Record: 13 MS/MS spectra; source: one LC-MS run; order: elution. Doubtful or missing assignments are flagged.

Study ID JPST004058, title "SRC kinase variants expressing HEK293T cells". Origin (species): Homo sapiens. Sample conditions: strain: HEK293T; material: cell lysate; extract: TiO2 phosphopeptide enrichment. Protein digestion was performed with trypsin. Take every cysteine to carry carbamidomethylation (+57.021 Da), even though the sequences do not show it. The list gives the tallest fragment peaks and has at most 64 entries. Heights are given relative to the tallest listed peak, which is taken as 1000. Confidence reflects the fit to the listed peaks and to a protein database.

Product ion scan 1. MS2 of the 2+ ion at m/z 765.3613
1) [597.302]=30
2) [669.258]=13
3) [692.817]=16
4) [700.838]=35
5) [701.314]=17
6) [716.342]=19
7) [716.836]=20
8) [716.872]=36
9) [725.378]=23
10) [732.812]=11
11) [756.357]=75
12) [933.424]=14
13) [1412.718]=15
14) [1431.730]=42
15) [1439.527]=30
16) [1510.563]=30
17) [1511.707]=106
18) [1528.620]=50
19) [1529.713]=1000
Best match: EVRPDTQY[Phospho]TGRK - possible, 45%; EVRPDT[Phospho]QYTGRK - unlikely, 10%; EVRPDTQYT[Phospho]GRK - unlikely, 5%
These differ only in where the modification sits.
Identified fragments (first sequence):
- b5, 597.302
- y11(2+), 700.838
- p-H2O(2+), 756.357
- y7, 933.424
- p, 1529.713

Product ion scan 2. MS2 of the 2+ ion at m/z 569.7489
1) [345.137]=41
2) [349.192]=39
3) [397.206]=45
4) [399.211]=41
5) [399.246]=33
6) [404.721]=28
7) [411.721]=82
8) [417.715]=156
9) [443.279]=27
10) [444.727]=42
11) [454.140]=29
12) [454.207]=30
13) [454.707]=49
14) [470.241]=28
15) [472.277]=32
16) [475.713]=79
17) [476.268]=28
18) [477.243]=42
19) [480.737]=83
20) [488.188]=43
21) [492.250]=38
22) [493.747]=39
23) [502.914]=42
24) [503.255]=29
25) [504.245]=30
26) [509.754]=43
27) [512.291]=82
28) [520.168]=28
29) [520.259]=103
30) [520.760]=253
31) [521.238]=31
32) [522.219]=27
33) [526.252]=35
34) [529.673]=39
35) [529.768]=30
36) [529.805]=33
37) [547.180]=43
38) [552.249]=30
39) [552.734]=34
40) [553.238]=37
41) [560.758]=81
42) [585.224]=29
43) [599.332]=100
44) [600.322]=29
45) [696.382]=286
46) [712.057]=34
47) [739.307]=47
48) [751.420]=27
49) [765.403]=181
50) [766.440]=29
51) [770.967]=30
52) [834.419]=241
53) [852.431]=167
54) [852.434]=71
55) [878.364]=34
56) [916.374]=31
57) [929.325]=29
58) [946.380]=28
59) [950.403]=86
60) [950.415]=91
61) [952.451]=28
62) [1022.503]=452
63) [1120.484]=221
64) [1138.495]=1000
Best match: STSS[Phospho]PSLHSR - probable, 90%; STS[Phospho]SPSLHSR - unlikely, 5%
These differ only in where the modification sits.
Calculated monoisotopic mass: 1137.4816 Da
Share of listed intensity explained: 45%
Cleavages seen: 5 of 9
Identified fragments (first sequence):
- b4-H3PO4, 345.137
- y3, 399.211
- y8(2+), 475.713
- y9-H3PO4(2+), 477.243
- y4, 512.291
- p-H3PO4(2+), 520.760
- y5, 599.332
- y6, 696.382
- y7-H3PO4, 765.403
- y8-H3PO4, 852.431
- b9-H2O, 946.380
- y8, 950.415
- p, 1138.495

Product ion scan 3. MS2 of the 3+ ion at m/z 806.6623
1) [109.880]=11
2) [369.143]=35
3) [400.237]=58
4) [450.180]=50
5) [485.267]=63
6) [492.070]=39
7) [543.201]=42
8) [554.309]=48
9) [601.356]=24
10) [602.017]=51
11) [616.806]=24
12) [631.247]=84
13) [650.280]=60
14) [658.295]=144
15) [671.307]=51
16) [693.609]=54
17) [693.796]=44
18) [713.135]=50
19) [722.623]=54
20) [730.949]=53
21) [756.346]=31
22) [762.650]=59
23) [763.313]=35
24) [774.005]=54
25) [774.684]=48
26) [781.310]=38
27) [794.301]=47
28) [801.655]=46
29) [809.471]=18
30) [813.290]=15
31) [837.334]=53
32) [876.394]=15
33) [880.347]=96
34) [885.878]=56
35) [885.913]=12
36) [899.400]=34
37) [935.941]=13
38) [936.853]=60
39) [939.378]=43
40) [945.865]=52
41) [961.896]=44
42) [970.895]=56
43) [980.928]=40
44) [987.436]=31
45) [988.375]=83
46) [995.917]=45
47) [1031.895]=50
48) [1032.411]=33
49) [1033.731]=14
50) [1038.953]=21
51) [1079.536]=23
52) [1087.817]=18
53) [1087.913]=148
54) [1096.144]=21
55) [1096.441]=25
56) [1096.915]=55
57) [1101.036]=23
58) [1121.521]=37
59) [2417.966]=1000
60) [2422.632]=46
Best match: VQQSSESSTSS[Phospho]PSQHEAT[Phospho]PGAR - likely, 75%; VQQSSESSTSSPS[Phospho]QHEAT[Phospho]PGAR - unlikely, 10%
These differ only in where the modification sits.
Identified fragments (first sequence):
- y4, 400.237
- y6-H3PO4, 554.309
- y12-H3PO4(2+), 650.280
- y13-H3PO4(2+), 693.796
- y20(3+), 730.949
- y7-H2O, 763.313
- p-H3PO4(3+), 774.005
- y7, 781.310
- y16(2+), 880.347
- y18-H3PO4(2+), 939.378
- y18(2+), 988.375
- y19(2+), 1031.895
- p, 2417.966

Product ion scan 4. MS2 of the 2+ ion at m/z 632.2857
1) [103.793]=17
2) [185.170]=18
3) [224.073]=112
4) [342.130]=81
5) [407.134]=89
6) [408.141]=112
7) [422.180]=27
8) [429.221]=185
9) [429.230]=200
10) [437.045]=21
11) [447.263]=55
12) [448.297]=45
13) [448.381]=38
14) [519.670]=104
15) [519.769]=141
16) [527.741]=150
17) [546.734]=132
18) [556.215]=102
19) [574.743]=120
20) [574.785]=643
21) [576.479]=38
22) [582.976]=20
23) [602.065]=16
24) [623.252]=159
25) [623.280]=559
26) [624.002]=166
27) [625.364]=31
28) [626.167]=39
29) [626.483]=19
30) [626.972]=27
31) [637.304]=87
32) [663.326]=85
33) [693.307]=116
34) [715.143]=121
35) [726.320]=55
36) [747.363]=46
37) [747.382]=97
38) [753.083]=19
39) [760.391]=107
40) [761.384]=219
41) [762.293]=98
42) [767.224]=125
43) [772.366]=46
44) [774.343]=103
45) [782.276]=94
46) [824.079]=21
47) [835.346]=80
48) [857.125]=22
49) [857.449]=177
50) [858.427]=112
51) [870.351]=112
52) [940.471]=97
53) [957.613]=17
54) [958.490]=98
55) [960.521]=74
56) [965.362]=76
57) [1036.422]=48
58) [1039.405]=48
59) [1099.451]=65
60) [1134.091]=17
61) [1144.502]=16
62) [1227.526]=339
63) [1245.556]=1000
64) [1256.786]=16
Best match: QPT[Phospho]PPSEAAASK - probable, 90%
Calculated monoisotopic mass: 1262.5544 Da
Share of listed intensity explained: 21%
Cleavages seen: 4 of 11
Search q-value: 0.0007
Identified fragments:
- b3, 407.134
- y9(2+), 429.221
- y5, 447.263
- p-H2O(2+), 623.280
- y7, 663.326
- y8, 760.391
- y9, 857.449
- b8-H2O, 870.351
- y10-H3PO4, 940.471
- b11-H2O, 1099.451

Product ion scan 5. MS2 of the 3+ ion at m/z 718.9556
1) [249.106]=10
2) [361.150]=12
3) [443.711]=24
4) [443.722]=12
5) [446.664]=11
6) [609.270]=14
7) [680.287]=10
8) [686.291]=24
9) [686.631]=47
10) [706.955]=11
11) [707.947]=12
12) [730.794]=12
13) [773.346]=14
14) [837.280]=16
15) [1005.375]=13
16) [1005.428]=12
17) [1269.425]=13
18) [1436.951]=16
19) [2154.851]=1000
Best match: [Gln->pyro-Glu]-QRGS[Phospho]ETDTDSEIHESASDK - possible, 45%; [Gln->pyro-Glu]-QRGSET[Phospho]DTDSEIHESASDK - unlikely, 15%
These differ only in where the modification sits.
Identified fragments (first sequence):
- y8(2+), 443.722
- y11(2+), 609.270
- p-H3PO4(3+), 686.291
- p-H3PO4(3+) 13C, 686.631
- y7, 773.346
- b7, 837.280
- b11, 1269.425
- p, 2154.851

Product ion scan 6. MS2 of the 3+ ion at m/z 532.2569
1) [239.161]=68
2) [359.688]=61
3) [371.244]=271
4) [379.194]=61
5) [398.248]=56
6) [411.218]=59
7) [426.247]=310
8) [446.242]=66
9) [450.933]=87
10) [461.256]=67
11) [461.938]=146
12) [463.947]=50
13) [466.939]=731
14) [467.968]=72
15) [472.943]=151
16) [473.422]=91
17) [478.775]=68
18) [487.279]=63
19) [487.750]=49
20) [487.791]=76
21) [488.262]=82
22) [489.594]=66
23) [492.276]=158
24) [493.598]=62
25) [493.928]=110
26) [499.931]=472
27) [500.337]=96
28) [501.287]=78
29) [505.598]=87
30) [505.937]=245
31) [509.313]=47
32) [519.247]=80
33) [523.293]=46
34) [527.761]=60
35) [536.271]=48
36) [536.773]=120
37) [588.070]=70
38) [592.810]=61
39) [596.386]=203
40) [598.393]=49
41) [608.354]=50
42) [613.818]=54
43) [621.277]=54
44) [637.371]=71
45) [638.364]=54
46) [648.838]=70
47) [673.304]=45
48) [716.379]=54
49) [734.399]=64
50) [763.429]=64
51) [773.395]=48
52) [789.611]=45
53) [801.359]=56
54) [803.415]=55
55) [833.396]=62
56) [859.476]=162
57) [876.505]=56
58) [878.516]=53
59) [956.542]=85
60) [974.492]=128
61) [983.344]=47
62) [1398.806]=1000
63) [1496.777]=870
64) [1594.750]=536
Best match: RSS[Phospho]LPPNS[Phospho]PKPVR - likely, 65%; RS[Phospho]SLPPNS[Phospho]PKPVR - unlikely, 30%
These differ only in where the modification sits.
Identified fragments (first sequence):
- y3, 371.244
- b4-H3PO4, 426.247
- y9-H3PO4(2+), 487.279
- y8(2+), 487.750
- b5-H3PO4, 523.293
- y9-NH3(2+), 527.761
- y9(2+), 536.271
- y10(2+), 592.810
- y5, 596.386
- b5, 621.277
- b7-H3PO4, 734.399
- y8-H3PO4, 876.505
- y8, 974.492
- p, 1594.750

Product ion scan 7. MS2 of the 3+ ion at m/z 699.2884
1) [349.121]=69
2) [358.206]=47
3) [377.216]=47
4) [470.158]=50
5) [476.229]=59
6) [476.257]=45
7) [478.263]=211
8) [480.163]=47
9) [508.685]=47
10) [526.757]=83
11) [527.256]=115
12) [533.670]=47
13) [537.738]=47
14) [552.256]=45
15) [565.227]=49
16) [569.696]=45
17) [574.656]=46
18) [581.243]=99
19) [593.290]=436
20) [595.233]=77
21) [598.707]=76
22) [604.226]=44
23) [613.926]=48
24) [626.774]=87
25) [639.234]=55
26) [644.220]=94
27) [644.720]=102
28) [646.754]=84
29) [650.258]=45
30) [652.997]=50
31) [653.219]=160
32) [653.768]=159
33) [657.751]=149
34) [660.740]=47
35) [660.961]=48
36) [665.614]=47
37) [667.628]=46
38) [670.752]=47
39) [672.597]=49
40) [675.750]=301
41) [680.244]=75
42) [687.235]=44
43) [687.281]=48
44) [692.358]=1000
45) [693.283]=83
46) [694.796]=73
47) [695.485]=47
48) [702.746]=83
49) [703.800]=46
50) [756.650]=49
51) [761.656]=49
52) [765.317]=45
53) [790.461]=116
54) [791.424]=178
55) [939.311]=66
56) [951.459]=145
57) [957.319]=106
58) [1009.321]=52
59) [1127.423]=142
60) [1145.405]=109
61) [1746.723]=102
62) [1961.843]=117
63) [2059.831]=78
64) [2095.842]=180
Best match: KEDDSS[Phospho]QSSTCVVDTTTR - possible, 45%; KEDDS[Phospho]SQSSTCVVDTTTR - possible, 40%
These differ only in where the modification sits.
Identified fragments (first sequence):
- internal-STC, 349.121
- y3, 377.216
- b8-H2O(2+), 470.158
- y8(2+), 476.229
- y4, 478.263
- y9(2+), 526.757
- y5, 593.290
- b11-H3PO4(2+), 604.226
- b11-H2O(2+), 644.220
- b11-H2O(2+) 13C, 644.720
- b11(2+), 653.219
- b12-H3PO4(2+), 653.768
- y6, 692.358
- p-H2O(3+), 693.283
- b12(2+), 702.746
- y7, 791.424
- b8-H2O, 939.311
- y8, 951.459
- b8, 957.319
- b10, 1145.405
- p, 2095.842

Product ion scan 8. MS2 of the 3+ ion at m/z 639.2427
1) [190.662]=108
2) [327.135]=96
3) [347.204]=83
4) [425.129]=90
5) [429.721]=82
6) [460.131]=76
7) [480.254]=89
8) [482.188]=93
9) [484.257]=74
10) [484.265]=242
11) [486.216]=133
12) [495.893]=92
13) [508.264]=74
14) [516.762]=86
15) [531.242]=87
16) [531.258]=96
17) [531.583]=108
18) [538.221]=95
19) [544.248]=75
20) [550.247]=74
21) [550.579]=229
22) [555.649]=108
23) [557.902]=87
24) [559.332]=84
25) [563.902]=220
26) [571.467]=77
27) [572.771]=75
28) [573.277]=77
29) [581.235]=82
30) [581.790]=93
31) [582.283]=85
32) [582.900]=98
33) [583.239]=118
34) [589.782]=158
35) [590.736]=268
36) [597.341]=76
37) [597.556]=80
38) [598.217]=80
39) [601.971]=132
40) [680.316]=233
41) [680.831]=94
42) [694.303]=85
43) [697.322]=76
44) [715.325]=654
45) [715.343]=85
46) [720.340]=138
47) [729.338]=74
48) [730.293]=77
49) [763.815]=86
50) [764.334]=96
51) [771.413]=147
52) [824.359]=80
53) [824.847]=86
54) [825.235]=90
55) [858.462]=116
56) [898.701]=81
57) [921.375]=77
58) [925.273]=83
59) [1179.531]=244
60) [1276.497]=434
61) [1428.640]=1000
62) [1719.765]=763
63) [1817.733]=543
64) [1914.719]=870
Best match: AGYS[Phospho]T[Phospho]DESSSSSLHATR - possible, 45%; AGYS[Phospho]TDES[Phospho]SSSSLHATR - unlikely, 15%; AGY[Phospho]ST[Phospho]DESSSSSLHATR - unlikely, 10%; AGYS[Phospho]TDESS[Phospho]SSSLHATR - unlikely, 10%
These differ only in where the modification sits.
Identified fragments (first sequence):
- y3, 347.204
- y8(2+), 429.721
- y4, 484.265
- y10(2+), 516.762
- y11-NH3(2+), 572.771
- y11-NH3(2+) 13C, 573.277
- y5, 597.341
- y13-H3PO4(2+), 680.316
- y14-H3PO4(2+), 763.815
- y7, 771.413

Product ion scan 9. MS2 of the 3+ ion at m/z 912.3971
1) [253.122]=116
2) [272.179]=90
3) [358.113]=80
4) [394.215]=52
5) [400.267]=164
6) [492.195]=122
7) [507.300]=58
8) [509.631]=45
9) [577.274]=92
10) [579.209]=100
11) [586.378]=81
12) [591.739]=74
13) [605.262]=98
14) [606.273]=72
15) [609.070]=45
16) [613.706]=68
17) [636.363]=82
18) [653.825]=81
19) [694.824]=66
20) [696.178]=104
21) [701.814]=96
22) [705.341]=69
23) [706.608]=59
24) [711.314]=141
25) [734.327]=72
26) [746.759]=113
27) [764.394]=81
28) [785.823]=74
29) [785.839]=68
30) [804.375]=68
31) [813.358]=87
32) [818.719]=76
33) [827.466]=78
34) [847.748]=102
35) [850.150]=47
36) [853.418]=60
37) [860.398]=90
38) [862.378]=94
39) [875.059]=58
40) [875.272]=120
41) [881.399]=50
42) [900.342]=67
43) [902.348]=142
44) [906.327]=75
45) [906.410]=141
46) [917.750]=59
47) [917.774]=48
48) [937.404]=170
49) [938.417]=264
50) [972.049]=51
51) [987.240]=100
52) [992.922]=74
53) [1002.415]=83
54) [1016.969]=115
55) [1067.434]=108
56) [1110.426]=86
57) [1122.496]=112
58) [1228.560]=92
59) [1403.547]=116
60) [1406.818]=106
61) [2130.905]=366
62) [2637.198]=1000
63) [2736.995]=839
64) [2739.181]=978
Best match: GGS[Phospho]PIIQEPEEPSEHREESS[Phospho]PRK - possible, 45%; GGS[Phospho]PIIQEPEEPS[Phospho]EHREESSPRK - unlikely, 5%
These differ only in where the modification sits.
Identified fragments (first sequence):
- b5-H3PO4, 394.215
- y3, 400.267
- b5, 492.195
- b6-H3PO4, 507.300
- a6, 577.274
- b6, 605.262
- y11(2+), 711.314
- b8-H3PO4, 764.394
- y20(3+), 818.719
- b8, 862.378
- y15(2+), 937.404
- y16-H2O(2+), 992.922
- y17-H3PO4(2+), 1016.969
- y18(2+), 1122.496
- y17, 2130.905

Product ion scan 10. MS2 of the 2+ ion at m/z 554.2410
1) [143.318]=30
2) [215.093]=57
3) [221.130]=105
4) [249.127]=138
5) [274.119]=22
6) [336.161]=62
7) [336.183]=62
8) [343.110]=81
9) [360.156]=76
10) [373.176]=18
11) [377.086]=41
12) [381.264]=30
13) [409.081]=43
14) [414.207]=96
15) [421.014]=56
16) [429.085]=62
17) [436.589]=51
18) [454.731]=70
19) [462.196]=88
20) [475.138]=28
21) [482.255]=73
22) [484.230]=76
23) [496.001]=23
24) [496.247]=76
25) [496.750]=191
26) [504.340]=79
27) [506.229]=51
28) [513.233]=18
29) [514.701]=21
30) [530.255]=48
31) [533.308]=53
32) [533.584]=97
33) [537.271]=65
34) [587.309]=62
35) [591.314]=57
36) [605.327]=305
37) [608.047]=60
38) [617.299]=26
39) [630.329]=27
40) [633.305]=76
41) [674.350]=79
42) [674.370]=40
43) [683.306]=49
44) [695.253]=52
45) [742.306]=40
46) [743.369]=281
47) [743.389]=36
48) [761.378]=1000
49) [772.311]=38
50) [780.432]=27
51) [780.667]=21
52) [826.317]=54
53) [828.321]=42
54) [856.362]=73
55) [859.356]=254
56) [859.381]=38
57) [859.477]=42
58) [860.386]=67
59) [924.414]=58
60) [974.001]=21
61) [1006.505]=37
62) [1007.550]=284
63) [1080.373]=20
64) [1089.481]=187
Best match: TFSS[Phospho]TESLR - probable, 90%
Calculated monoisotopic mass: 1106.4645 Da
Share of listed intensity explained: 39%
Cleavages seen: 3 of 8
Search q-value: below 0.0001
Identified fragments:
- a2, 221.130
- b2, 249.127
- b3, 336.161
- y8-H3PO4(2+), 454.731
- b5-H3PO4, 506.229
- y5-H2O, 587.309
- y5, 605.327
- y6-H3PO4, 674.350
- y7-H3PO4, 761.378
- y6, 772.311
- y7, 859.356

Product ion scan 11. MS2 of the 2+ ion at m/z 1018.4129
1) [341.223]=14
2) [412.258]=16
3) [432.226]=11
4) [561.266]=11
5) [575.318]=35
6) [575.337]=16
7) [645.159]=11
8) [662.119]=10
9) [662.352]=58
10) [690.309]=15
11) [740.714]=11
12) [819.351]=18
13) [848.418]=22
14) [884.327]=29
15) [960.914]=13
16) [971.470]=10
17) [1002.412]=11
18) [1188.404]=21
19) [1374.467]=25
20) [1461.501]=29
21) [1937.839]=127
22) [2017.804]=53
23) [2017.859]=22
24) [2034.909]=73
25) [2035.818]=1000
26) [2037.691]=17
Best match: GLVAAYSGES[Phospho]DSEEEQER - possible, 50%; GLVAAYSGESDS[Phospho]EEEQER - possible, 45%
These differ only in where the modification sits.
Identified fragments (first sequence):
- b4, 341.223
- b5, 412.258
- y3, 432.226
- y4, 561.266
- b6, 575.318
- b7, 662.352
- y5, 690.309
- y6, 819.351
- b9, 848.418
- y9, 1188.404
- y11, 1374.467
- y12, 1461.501
- p, 2035.818

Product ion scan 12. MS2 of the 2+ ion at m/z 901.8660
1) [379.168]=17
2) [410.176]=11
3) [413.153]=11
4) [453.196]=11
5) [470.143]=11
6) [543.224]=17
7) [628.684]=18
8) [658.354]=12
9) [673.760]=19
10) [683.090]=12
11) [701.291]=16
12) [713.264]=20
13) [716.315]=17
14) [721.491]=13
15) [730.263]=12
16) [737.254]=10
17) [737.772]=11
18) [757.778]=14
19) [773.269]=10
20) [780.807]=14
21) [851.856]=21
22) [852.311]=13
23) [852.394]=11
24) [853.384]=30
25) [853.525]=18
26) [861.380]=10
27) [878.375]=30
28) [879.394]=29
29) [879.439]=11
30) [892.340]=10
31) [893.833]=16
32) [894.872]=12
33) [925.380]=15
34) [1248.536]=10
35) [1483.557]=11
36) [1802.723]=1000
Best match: YRS[Phospho]PEPDPY[Phospho]LSYR - possible, 50%; YRS[Phospho]PEPDPYLSY[Phospho]R - unlikely, 20%; YRS[Phospho]PEPDPYLS[Phospho]YR - unlikely, 15%
These differ only in where the modification sits.
Identified fragments (first sequence):
- b3-NH3, 470.143
- b5, 713.264
- y6, 878.375
- y11, 1483.557
- p, 1802.723

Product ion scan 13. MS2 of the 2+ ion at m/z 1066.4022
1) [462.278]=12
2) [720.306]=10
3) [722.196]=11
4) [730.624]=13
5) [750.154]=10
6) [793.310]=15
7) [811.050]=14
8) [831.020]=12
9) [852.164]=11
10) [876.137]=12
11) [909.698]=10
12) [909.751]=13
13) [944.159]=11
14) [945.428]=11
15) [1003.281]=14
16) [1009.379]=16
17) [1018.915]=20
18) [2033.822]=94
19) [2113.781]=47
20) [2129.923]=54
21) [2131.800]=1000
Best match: NDREYDS[Phospho]GDT[Phospho]DEIIAMK - possible, 50%; NDREY[Phospho]DS[Phospho]GDTDEIIAMK - unlikely, 5%
These differ only in where the modification sits.
Identified fragments (first sequence):
- y4, 462.278
- b6, 793.310
- y16(2+), 1009.379
- p, 2131.800